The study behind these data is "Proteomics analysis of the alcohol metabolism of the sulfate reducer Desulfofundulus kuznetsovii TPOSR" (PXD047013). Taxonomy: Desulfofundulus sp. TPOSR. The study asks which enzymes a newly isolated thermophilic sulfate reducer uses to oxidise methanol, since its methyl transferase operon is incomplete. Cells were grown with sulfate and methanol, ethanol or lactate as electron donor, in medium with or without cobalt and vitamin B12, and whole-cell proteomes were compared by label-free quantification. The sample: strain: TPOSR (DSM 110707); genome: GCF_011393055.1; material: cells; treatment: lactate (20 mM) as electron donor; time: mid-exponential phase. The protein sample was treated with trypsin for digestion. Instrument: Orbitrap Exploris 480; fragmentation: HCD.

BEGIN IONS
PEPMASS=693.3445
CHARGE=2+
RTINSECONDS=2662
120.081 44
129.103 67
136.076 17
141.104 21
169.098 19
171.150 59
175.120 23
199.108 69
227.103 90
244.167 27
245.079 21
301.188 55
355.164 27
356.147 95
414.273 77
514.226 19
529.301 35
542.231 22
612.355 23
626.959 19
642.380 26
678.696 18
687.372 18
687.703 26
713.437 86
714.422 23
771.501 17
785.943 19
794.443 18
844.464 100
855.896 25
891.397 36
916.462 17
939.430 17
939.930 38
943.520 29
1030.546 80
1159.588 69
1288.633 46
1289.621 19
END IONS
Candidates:
#1 PEEWMALDIGPK, probability 0.99
Modified residues: none | Theoretical neutral mass: 1384.6697 Da | Precursor mass error: +3.4 ppm | Backbone bonds with an ion: 9 of 11 | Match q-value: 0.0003 | Source protein: Phosphoglycerate kinase (pgk, A0A1M6C497) | Residues: 287-298 | Measured neutral mass: 1384.674 Da | Order taken from the database: M5-A6, P11-K12
Fragment ions:
ion	m/z
y1-H2O	129.103
a2	199.108
b2	227.103
y2	244.167
y3	301.188
b3	356.147
y4	414.273
y5	529.301
b4	542.231
y6	642.380
y8	844.464
y9	1030.546
y10	1159.588
y11	1288.633